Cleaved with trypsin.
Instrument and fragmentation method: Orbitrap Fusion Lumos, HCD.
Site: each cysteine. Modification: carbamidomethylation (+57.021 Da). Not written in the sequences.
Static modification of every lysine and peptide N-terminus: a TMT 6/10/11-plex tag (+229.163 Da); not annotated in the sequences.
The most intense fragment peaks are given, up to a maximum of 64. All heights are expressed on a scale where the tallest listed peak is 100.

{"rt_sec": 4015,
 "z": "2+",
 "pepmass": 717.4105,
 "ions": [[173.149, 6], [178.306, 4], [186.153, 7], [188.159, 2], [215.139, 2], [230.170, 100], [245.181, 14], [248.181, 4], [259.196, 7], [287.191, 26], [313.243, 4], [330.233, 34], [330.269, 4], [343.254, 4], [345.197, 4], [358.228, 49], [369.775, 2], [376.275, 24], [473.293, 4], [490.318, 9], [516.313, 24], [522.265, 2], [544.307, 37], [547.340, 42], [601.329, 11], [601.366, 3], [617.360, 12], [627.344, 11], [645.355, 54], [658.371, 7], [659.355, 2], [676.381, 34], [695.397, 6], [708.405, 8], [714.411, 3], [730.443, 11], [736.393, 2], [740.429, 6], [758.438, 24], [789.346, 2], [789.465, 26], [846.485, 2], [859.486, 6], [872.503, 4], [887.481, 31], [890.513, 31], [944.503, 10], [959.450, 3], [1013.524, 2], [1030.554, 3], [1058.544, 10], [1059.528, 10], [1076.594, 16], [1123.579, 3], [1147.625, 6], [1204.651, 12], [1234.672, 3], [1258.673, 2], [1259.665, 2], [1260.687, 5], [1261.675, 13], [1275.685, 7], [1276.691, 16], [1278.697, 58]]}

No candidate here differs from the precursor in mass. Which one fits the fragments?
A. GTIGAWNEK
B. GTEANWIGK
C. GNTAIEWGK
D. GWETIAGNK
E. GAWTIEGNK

It's E: GAWTIEGNK.

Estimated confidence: 0.99
Identified fragments: cleaved tag (230.17) | b4 (645.36) | b2 (358.23) | y3 (547.34) | b3 (544.31) | y4 (676.38) | a2 (330.23) | b6 (887.48) | y6 (890.51) | y5 (789.47) | b1 (287.19) | a3 (516.31) | y1 (376.28) | b5 (758.44) | y7 (1076.59) | a4 (617.36) | a5 (730.44) | b4-H2O (627.34) | b7 (944.50) | b8 (1058.54) | y2 (490.32) | p-H2O++ (708.41) | a1 (259.20) | y4-H2O (658.37) | a6 (859.49) | y8 (1147.63) | b5-H2O (740.43) | y2-NH3 (473.29) | y6-H2O (872.50) | a8 (1030.55) | y4-NH3 (659.36) | int TI (215.14)